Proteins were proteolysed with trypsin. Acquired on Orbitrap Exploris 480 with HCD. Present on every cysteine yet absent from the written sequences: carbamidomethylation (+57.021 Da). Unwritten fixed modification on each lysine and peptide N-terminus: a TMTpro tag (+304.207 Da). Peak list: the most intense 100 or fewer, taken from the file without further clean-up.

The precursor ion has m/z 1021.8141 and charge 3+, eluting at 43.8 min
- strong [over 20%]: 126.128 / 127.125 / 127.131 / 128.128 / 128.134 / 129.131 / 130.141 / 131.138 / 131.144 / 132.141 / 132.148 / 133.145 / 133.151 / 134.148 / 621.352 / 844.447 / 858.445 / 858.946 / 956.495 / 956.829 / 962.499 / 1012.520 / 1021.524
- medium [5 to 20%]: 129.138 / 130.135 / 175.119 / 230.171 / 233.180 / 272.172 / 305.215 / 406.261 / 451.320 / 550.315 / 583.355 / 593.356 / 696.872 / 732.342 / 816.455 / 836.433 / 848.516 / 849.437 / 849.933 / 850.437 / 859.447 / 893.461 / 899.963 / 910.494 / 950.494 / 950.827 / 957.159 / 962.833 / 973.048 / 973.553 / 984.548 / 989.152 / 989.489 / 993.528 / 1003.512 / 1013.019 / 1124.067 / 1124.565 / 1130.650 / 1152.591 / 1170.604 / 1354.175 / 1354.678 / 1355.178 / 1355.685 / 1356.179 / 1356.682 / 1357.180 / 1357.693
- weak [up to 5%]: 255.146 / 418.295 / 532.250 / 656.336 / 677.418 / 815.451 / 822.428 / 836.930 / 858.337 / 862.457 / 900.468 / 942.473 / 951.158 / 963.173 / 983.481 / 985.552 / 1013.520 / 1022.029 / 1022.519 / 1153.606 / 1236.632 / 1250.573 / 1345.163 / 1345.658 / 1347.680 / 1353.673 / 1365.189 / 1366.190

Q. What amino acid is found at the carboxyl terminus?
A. The residue is arginine (R).

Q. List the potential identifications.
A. TSGAPGS[Phospho]PQT[Phospho]PPERHDSGGSLPLTPR (prob. 99%)

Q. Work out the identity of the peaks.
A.
126.128 → reporter
127.125 → reporter
127.131 → reporter
128.128 → reporter
128.134 → reporter
129.131 → reporter
129.138 → reporter
130.135 → reporter
130.141 → reporter
131.138 → reporter
131.144 → reporter
132.141 → reporter
132.148 → reporter
133.145 → reporter
133.151 → reporter
134.148 → reporter
175.119 → y1
255.146 → y2-NH3
272.172 → y2
305.215 → whole tag
406.261 → b1
550.315 → b3
583.355 → y5
593.356 → a4
621.352 → b4
696.872 → y13++
732.342 → internal PPERHD
844.447 → b7-H3PO4
849.437 → y16-H2O++
849.933 → y16-NH3++
850.437 → y16-NH3++ 13C
858.445 → y16++
858.946 → y16++ 13C
859.447 → y16++ 13C2
899.963 → y17-H3PO4++
900.468 → y17-H3PO4++ 13C
984.548 → y10
985.552 → y10 13C
989.152 → precursor-H3PO4+++
989.489 → precursor-H3PO4+++ 13C
1012.520 → y19-H3PO4++
1013.019 → y19-H3PO4++ 13C
1013.520 → y19-H3PO4++ 13C2
1236.632 → y12
1250.573 → b10-H3PO4

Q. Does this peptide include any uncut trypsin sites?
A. The peptide has 1, after R14.

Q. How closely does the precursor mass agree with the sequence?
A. Theory gives m/z 1021.8134; the error is then +0.7 ppm.

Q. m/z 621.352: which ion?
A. The ion at m/z 621.352 is b4, corresponding to the first 4 residues (TSGA), charge 1+.